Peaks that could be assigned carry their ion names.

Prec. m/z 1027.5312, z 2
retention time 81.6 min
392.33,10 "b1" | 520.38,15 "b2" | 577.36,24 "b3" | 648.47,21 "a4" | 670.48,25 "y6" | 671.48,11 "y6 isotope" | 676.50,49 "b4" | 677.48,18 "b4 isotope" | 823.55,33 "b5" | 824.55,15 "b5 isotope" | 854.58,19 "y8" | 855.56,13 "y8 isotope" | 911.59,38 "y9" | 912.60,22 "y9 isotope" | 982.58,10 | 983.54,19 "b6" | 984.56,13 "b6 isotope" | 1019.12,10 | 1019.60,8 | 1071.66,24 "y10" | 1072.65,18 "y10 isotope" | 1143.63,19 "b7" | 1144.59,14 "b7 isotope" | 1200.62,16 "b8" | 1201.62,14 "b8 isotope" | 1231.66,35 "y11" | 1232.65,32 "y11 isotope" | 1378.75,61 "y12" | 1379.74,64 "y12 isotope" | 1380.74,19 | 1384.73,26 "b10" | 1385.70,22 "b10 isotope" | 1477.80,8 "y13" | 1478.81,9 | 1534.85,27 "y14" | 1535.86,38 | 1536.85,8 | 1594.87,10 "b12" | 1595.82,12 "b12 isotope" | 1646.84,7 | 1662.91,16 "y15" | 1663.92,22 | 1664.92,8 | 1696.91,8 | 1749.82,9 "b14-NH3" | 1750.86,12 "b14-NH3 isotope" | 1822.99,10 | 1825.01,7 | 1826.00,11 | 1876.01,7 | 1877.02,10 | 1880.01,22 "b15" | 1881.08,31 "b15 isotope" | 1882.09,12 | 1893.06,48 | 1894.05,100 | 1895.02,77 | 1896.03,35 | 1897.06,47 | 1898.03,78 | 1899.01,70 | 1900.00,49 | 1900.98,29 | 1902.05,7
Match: [TMTpro]-SQGVFC[Carbamidomethyl]C[Carbamidomethyl]GPSPLTAIR, 0.99
Chemical formula: C82[13C]7H145N23[15N]2O26S2
Calculated monoisotopic mass: 2053.0410 Da
Precursor error: +3.4 ppm
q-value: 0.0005
Observed mass: 2053.048 Da

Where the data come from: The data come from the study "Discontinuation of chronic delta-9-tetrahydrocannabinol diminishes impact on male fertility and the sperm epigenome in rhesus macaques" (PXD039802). Organism of origin: Macaca mulatta. The sample: run type: fraction series; material: seminal fluid; mixed conditions: pre-THC, moderate THC, heavy THC and post-discontinuation samples plus pooled reference. Enzymatic digestion was performed using trypsin. Spectrometer: Orbitrap Fusion. Fragments were measured at unit resolution, so match them within 0.5 m/z.